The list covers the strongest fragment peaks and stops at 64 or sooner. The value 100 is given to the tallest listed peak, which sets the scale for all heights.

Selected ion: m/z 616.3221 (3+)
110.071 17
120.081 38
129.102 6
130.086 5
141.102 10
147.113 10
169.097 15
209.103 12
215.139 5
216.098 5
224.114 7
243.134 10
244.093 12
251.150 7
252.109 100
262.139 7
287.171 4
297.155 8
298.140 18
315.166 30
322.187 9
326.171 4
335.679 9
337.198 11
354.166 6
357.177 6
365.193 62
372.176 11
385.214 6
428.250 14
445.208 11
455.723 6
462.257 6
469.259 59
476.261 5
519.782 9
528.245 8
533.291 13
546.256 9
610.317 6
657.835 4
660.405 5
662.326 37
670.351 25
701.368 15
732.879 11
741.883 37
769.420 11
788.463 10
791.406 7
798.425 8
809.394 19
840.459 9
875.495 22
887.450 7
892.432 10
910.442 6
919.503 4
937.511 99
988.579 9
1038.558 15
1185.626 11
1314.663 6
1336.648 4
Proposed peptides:
* [Carbamyl]-AHLPAEFTPAVHASLDK (high, 99%)
Modifications: carbamylation on the N-terminus | Precursor error: +3.9 ppm | Protein match: Hemoglobin subunit alpha (HBA1, P69905) | Species: Homo sapiens | Order taken from the database: A1-H2, P4-E6, S14-L15
Annotated peaks: 110.071 = H immonium, 120.081 = F immonium, 129.102 = y1-H2O, 130.086 = y1-NH3, 141.102 = int. PA-CO, 147.113 = y1, 169.097 = int. PA, 209.103 = int. HA, 224.114 = a2, 251.150 = int. HL, 252.109 = b2, 262.139 = y2, 298.140 = int. PAE, 335.679 = y6 2+, 337.198 = a3, 365.193 = b3, 385.214 = y7 2+, 445.208 = int. PAEF, 455.723 = b8 2+, 462.257 = y4, 469.259 = y9 2+, 476.261 = int. PAVHA, 519.782 = y10 2+, 546.256 = int. PAEFT, 610.317 = p-H2O 3+, 657.835 = b12 2+, 662.326 = b6, 670.351 = y6, 732.879 = y14-H2O 2+, 741.883 = y14 2+, 769.420 = y7, 798.425 = y15 2+, 809.394 = b7, 840.459 = y8, 892.432 = b8-H2O, 910.442 = b8, 919.503 = y9-H2O, 937.511 = y9, 1038.558 = y10, 1185.626 = y11, 1314.663 = b12

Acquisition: Sample source (organism): Homo sapiens. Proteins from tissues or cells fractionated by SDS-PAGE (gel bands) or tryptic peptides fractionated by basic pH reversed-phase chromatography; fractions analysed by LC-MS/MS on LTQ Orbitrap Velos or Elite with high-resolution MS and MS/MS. Sample details: clinical group: histologically normal; time: adult; material: lung; extract: basic reversed-phase peptide fractionation; method: basic reversed-phase fractionation, LTQ Orbitrap Velos; fraction: 22. MS/MS fragmentation: HCD.